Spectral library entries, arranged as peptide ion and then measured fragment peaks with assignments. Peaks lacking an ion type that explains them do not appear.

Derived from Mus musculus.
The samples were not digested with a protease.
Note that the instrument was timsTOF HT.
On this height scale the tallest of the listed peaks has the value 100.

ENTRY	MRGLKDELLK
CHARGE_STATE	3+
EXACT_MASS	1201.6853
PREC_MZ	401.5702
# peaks
243.170 <3%> y2-NH3, 260.196 <8%> y2, 271.121 <7%> b2-NH3
288.153 <4%> b2, 317.175 <7%> a3, 328.142 <10%> b3-NH3
342.182 <17%> b6-H2O^2, 345.169 <15%> b3, 351.195 <16%> b6^2
406.710 <5%> b7-H2O^2, 415.713 <17%> b7^2, 430.258 <54%> a4
441.228 <4%> b4-NH3, 458.256 <100%> b4, 458.272 <4%> y8^2
472.256 <9%> b8^2, 502.320 <4%> y4, 528.806 <4%> b9^2
536.332 <5%> y9^2, 558.357 <4%> a5, 586.346 <14%> b5
617.353 <6%> y5, 701.373 <19%> b6, 745.445 <4%> y6
802.427 <4%> a7, 830.415 <22%> b7, 915.503 <3%> a8
943.503 <4%> b8
$$$$
P(correct): 0.99

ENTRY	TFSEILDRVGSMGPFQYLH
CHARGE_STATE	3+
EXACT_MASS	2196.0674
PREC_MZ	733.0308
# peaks
221.126 <29%> a2, 249.122 <23%> b2, 308.159 <4%> a3
336.151 <4%> b3, 402.703 <5%> y6^2, 431.212 <5%> y7^2
447.187 <13%> b4-H2O, 465.198 <9%> b4, 560.276 <12%> y4
578.286 <7%> b5, 707.348 <4%> y5, 727.023 <14%> parent-H2O^3
753.867 <11%> y13^2, 804.400 <9%> y6, 810.402 <26%> y14^2
861.422 <11%> y7, 866.950 <15%> y15^2, 931.466 <8%> y16^2
965.983 <5%> y17-H2O^2, 974.979 <100%> y17^2
$$$$
P(correct): 0.99